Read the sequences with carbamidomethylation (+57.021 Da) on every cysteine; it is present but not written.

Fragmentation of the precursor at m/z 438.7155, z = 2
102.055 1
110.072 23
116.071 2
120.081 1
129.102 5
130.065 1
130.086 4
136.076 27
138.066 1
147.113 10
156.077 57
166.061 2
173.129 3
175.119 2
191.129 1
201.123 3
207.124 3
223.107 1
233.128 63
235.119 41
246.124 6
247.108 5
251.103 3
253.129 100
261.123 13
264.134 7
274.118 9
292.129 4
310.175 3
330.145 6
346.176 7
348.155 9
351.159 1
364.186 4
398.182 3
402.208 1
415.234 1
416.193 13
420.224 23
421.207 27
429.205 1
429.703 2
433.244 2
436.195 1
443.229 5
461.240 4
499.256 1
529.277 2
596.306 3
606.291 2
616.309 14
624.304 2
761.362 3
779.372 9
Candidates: {"PYSIYPH": 0.80, "PYSLYPH": 0.20}
Measured neutral mass: 875.416 Da
Peaks accounted for (top candidate): {"imm H": 110.072, "imm Y": 136.076, "y1-H2O": 138.066, "y1": 156.077, "int. SI-CO": 173.129, "int. SI": 201.123, "int. YS-CO": 223.107, "a2": 233.128, "y2-H2O": 235.119, "int. YS": 251.103, "y2": 253.129, "b2": 261.123, "b3-H2O": 330.145, "int. YSI-H2O": 346.176, "b3": 348.155, "int. YSI": 364.186, "y3-H2O": 398.182, "y3": 416.193, "a4": 433.244, "b4-H2O": 443.229, "b4": 461.240, "y4": 529.277, "a5": 596.306, "b5-H2O": 606.291, "y5": 616.309, "b5": 624.304, "y6-H2O": 761.362, "y6": 779.372}

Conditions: Source organism: Homo sapiens. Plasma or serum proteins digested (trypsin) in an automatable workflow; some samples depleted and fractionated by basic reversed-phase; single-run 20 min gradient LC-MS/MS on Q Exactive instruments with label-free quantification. Recorded for this sample: extract: depleted plasma, basic reversed-phase peptide fraction; fraction: 1. Fragment ions were generated by HCD.